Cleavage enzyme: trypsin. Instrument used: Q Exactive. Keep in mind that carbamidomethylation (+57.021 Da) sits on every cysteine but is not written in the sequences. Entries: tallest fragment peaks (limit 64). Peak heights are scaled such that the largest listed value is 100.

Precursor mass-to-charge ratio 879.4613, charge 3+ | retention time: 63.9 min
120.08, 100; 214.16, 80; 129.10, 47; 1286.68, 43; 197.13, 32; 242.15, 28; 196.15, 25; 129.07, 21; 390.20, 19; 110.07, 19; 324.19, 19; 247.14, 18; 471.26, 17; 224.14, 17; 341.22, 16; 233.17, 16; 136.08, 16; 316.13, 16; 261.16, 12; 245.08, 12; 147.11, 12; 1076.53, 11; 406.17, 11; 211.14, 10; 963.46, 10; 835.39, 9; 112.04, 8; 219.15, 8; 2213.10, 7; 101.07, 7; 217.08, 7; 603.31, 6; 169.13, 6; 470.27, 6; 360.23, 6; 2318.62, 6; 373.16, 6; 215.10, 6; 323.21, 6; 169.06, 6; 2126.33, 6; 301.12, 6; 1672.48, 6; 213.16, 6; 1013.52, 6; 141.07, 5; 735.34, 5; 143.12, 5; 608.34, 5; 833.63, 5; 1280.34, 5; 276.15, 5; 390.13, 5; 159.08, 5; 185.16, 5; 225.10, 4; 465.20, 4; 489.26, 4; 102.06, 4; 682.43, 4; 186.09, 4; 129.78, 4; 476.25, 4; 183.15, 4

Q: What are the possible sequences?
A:
* QIVFLVDEYDKPLLQTMNVNEK, probability 99%

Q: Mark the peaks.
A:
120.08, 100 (immonium F); 214.16, 80 (a2+); 129.10, 47 (y1-H2O+); 1286.68, 43 (y11+); 197.13, 32 (unassigned); 242.15, 28 (b2+); 196.15, 25 (unassigned); 129.07, 21 (unassigned); 390.20, 19 (y3+); 110.07, 19 (unassigned); 324.19, 19 (b3-NH3+); 247.14, 18 (VF internal); 471.26, 17 (b4-NH3+); 224.14, 17 (b2-H2O+); 341.22, 16 (b3+); 233.17, 16 (FL-CO internal); 136.08, 16 (immonium Y); 316.13, 16 (unassigned); 261.16, 12 (FL internal); 245.08, 12 (DE internal); 147.11, 12 (y1+); 1076.53, 11 (y9+); 406.17, 11 (unassigned); 211.14, 10 (PL internal); 963.46, 10 (y8+); 835.39, 9 (y7+); 112.04, 8 (unassigned); 219.15, 8 (VF-CO internal); 2213.10, 7 (unassigned); 101.07, 7 (a1+); 217.08, 7 (DE-CO internal); 603.31, 6 (y5+); 169.13, 6 (unassigned); 470.27, 6 (b4-H2O+); 360.23, 6 (IVF internal); 2318.62, 6 (unassigned); 373.16, 6 (unassigned); 215.10, 6 (VD internal); 323.21, 6 (b3-H2O+); 169.06, 6 (unassigned); 2126.33, 6 (unassigned); 301.12, 6 (unassigned); 1672.48, 6 (unassigned); 213.16, 6 (IV internal); 1013.52, 6 (unassigned); 141.07, 5 (unassigned); 735.34, 5 (unassigned); 143.12, 5 (unassigned); 608.34, 5 (unassigned); 833.63, 5 (unassigned); 1280.34, 5 (unassigned); 276.15, 5 (y2+); 390.13, 5 (unassigned); 159.08, 5 (unassigned); 185.16, 5 (IV-CO internal); 225.10, 4 (unassigned); 465.20, 4 (unassigned); 489.26, 4 (y4+); 102.06, 4 (immonium E); 682.43, 4 (b6-H2O+); 186.09, 4 (unassigned); 129.78, 4 (unassigned); 476.25, 4 (unassigned); 183.15, 4 (PL-CO internal)

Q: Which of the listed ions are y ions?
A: y1, y2, y3, y4, y5, y7, y8, y9 and y11.

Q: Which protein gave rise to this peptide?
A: ATPase AAA (TPE_2730, S5ZR93, Treponema pedis), residues 153 to 174; it is shared, with other genes numbering 1.